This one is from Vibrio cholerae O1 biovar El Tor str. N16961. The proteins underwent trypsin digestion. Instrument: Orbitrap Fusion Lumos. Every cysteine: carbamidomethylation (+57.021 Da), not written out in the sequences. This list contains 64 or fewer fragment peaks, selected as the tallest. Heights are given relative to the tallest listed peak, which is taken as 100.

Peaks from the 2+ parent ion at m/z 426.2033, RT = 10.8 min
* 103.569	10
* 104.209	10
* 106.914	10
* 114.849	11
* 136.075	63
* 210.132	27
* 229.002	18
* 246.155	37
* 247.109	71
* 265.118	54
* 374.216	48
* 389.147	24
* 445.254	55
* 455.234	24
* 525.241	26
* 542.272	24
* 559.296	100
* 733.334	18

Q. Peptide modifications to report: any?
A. No, none.

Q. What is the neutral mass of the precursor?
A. The expression (m/z − 1.00728) × 2 evaluates to 850.392 Da.

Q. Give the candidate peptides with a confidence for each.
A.
  EYNAQAR (prob. 0.99)

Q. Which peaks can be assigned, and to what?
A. 246.16 (y2), 374.22 (y3), 445.25 (y4), 559.30 (y5), 542.27 (y5-NH3), 389.15 (b3-H2O), 265.12 (a2), 136.08 (Y immonium)

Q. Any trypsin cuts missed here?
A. Count: 0.

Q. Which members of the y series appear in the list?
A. y2, y3, y4 and y5.

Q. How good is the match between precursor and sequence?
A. The calculated m/z is 426.2039, so the error is -1.5 ppm.

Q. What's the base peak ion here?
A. The m/z 559.296 peak is y5, meaning the last 5 residues (NAQAR), charge 1+.